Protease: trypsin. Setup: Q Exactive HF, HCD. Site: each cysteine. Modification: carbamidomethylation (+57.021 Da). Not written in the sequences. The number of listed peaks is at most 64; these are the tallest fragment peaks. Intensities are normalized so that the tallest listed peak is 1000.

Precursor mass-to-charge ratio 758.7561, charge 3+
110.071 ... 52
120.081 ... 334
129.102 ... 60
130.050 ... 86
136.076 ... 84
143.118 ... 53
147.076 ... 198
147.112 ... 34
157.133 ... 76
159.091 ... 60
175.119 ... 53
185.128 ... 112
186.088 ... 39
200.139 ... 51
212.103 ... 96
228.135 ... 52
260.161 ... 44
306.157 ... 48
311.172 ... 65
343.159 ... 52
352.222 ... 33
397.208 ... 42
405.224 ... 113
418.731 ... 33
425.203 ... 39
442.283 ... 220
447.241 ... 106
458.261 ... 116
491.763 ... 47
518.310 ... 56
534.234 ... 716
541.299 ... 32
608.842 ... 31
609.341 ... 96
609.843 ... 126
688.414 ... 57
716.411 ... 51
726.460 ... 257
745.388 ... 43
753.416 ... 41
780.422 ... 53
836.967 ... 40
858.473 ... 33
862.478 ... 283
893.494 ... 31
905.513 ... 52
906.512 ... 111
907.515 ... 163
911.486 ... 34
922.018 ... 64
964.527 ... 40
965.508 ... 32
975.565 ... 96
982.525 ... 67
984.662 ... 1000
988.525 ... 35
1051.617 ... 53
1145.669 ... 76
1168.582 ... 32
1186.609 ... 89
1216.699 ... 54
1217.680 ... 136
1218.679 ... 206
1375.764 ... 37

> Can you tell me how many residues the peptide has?
Its length is 22 residues.

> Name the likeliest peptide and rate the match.
QVDVPTLTGAFGILPAHVPTLQ [0.99]

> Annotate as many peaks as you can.
110.071 [Imm-H]; 120.081 [Imm-F]; 130.050 [y1-NH3]; 147.076 [y1]; 200.139 [a2]; 228.135 [b2]; 260.161 [y2]; 306.157 [internal-PAH]; 343.159 [b3]; 405.224 [internal-PAHV]; 425.203 [b4-NH3]; 458.261 [y4]; 541.299 [internal-PTLTGA]; 753.416 [b7]; 862.478 [y8]; 911.486 [b9]; 975.565 [y9]; 982.525 [b10]; 1145.669 [y11]; 1186.609 [b12]

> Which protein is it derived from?
ATP synthase F(1) complex subunit delta, mitochondrial (atp5f1d, A0A8D3AKI0), residues 53 to 74 (other genes whose proteins hold it: 1).

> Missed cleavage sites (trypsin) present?
None were missed.

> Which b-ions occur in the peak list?
b2, b3, b7, b9, b10 and b12.

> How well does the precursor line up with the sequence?
Calc. m/z 758.7546, error +2.0 ppm.